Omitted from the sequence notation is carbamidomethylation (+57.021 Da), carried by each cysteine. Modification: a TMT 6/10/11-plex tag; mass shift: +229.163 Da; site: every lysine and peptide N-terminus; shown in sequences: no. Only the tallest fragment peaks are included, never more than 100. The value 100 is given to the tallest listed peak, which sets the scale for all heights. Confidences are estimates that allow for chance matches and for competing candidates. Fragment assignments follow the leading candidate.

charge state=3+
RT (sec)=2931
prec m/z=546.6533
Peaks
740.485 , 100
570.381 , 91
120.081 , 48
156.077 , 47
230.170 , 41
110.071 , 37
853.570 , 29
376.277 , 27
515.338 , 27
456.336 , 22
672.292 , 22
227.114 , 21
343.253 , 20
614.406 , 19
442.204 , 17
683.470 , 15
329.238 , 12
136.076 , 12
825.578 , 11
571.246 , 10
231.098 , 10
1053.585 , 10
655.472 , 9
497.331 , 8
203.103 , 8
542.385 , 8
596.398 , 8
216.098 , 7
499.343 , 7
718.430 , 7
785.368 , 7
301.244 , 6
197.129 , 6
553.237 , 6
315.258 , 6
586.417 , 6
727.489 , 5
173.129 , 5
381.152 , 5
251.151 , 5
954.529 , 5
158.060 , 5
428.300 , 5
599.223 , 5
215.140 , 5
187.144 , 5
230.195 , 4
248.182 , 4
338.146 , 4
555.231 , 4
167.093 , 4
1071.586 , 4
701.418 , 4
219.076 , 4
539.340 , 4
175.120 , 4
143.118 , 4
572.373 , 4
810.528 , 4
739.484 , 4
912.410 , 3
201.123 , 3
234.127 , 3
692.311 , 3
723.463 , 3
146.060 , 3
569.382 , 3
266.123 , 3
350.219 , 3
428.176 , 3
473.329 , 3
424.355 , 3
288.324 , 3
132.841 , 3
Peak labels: 110.071 -> Imm-H | 156.077 -> y1 | 187.144 -> int IT-CO | 197.129 -> int IT-H2O | 203.103 -> int TE-CO | 215.140 -> int IT | 216.098 -> int SQ | 227.114 -> y2 | 230.170 -> tag ion | 231.098 -> int TE | 315.258 -> a1 | 338.146 -> y3-NH3 | 343.253 -> b1 | 442.204 -> y4 | 456.336 -> b2 | 542.385 -> a3 | 553.237 -> y5-H2O | 570.381 -> b3 | 571.246 -> y5 | 655.472 -> a4 | 672.292 -> y6 | 683.470 -> b4 | 723.463 -> b5-NH3 | 740.485 -> b5 | 825.578 -> a6 | 853.570 -> b6
Top candidate: LLNLGLITESQAH
Chance of being right: 99%
PTMs: only the fixed ones
Elemental formula: C70[13C]4H125N18[15N]O22
Mass error: +1.8 ppm
Explained intensity: 63%
Source protein: Secretogranin-3 (SCG3, Q8WXD2)
Protein positions: 175-187

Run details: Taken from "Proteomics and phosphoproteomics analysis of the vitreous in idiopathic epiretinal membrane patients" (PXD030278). organism=Homo sapiens. The sample: material: vitreous humor. Proteolytic enzyme: trypsin. Acquisition details: instrument Orbitrap Exploris 480, fragmentation HCD.